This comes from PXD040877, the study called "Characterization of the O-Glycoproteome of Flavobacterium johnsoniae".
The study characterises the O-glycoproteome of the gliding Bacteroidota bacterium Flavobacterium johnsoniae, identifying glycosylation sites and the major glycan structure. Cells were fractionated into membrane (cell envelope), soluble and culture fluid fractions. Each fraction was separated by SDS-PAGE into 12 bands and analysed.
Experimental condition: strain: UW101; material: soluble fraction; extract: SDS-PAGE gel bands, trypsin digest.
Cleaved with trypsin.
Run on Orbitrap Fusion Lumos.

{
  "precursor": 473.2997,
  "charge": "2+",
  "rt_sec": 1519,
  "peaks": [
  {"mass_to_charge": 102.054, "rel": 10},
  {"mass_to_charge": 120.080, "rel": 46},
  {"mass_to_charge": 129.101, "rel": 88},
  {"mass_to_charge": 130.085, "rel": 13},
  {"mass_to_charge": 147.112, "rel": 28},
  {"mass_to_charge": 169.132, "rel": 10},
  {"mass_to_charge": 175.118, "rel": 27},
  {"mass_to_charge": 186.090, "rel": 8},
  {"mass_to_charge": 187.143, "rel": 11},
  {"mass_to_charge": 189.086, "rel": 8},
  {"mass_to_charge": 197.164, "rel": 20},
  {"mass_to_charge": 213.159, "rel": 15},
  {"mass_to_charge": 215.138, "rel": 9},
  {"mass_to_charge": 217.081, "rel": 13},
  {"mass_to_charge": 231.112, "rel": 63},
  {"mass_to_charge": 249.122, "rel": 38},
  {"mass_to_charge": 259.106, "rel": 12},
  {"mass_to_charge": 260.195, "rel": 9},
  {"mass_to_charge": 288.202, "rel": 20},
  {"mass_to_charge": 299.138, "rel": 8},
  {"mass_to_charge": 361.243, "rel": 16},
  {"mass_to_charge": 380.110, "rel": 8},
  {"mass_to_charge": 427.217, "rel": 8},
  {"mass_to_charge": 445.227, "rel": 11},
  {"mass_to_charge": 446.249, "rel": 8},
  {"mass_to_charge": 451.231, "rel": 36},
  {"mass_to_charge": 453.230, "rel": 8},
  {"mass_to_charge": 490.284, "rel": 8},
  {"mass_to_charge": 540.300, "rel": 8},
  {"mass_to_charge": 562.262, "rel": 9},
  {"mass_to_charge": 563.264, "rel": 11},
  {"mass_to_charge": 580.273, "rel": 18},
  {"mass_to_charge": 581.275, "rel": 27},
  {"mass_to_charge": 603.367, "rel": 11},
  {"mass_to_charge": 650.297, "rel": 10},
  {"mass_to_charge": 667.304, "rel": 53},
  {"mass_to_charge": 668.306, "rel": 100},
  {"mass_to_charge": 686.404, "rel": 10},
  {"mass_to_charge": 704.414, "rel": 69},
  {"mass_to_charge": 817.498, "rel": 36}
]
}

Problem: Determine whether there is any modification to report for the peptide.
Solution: No reportable modification.

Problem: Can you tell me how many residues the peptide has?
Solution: Length: 8 residues.

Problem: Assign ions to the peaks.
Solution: y1 (147.112); y2 (260.195); y3 (361.243); y4 (490.284); y5 (603.367); y6 (704.414); y7 (817.498); b6 (686.404); y1-H2O (129.101); y1-NH3 (130.085); int. TLET (445.227); imm E (102.054)

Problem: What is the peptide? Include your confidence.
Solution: KITLETLK (0.99)